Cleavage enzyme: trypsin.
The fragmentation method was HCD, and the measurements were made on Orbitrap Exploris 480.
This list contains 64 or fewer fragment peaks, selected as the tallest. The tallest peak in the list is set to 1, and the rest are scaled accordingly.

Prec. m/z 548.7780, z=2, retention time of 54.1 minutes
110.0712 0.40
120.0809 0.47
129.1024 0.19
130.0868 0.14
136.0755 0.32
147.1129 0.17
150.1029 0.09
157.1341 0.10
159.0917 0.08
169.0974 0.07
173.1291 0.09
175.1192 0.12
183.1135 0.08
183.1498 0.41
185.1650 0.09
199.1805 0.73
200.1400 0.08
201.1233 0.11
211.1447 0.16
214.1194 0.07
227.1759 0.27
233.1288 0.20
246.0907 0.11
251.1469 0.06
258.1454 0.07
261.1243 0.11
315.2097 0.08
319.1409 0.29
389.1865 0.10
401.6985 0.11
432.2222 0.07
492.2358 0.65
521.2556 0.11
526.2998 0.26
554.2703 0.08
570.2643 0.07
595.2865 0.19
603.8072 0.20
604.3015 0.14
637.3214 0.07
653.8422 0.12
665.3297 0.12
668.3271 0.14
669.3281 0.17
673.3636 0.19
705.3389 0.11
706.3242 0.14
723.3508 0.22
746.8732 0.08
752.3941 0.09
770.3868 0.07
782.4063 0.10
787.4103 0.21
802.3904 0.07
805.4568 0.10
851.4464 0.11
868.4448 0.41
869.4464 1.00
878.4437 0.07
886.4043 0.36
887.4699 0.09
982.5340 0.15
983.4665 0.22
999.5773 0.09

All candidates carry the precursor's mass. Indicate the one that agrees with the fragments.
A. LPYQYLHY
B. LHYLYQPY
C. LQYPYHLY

Option A.

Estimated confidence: 99%
Labelled peaks: y2+ (319.14), y3+ (432.22), y4+ (595.29), y5+ (723.35), y6+ (886.40), y7+ (983.47), y7++ (492.24), b2+ (211.14), b5+ (665.33), y5-NH3+ (706.32), a2+ (183.15), int PYQYLH (802.39), imm(H) (110.07), imm(Y) (136.08)